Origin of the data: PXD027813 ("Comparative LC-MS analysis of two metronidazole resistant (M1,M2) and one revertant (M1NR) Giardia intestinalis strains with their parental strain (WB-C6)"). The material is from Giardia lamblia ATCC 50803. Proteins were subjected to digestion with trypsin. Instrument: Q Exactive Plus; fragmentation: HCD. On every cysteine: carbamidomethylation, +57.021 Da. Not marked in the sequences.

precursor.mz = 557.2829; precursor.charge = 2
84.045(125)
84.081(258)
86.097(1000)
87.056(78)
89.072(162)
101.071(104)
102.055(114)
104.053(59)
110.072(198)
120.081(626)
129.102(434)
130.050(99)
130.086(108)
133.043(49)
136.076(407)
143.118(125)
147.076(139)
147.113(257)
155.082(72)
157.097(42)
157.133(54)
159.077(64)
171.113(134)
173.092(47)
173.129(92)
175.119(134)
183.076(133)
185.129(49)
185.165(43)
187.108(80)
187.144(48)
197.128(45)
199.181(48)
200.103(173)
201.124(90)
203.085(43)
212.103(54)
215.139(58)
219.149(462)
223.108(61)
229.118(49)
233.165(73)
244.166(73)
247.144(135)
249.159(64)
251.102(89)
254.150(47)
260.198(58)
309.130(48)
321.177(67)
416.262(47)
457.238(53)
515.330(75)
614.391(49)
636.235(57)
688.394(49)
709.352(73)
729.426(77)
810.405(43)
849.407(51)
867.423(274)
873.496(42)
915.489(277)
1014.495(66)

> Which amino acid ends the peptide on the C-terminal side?
K, lysine.

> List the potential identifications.
VFGTGTMVSSK
Assignment confidence: high

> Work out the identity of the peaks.
84.081  imm. K-NH3
104.053  imm. M
120.081  imm. F
129.102  y1-H2O
130.086  y1-NH3
147.113  y1
219.149  a2
247.144  b2
321.177  y3
709.352  y7
810.405  y8
849.407  y9-H2O
867.423  y9
1014.495  y10

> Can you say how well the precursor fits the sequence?
The calculated m/z equals 557.2841; accordingly, the error equals -2.1 ppm.

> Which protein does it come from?
EamA-like transporter family protein (GL50803_0022291, A8BA80, Giardia intestinalis), residues 21 to 31.